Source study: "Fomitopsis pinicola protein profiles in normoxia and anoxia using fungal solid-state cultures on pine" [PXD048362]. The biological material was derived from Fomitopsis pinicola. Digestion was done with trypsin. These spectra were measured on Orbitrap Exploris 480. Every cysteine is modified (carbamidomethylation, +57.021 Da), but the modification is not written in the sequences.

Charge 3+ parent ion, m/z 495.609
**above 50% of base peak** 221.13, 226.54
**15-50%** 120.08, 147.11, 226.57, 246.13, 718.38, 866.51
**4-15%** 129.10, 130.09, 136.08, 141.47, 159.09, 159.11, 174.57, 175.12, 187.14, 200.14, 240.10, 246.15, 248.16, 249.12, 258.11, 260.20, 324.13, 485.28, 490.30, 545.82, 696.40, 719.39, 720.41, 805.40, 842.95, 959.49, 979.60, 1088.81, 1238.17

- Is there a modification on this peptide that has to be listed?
  The answer is no.

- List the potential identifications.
  TFEQLGLHADLLK
Confidence: confident, 99%

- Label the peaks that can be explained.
  147.11: y1 | 260.20: y2 | 187.14: y3 2+ | 696.40: y6 | 866.51: y8 | 979.60: y9 | 490.30: y9 2+ | 249.12: b2 | 129.10: y1-H2O | 130.09: y1-NH3 | 545.82: y10-NH3 2+ | 221.13: a2 | 240.10: internal EQ-H2O | 258.11: internal EQ | 324.13: internal HAD | 120.08: immonium F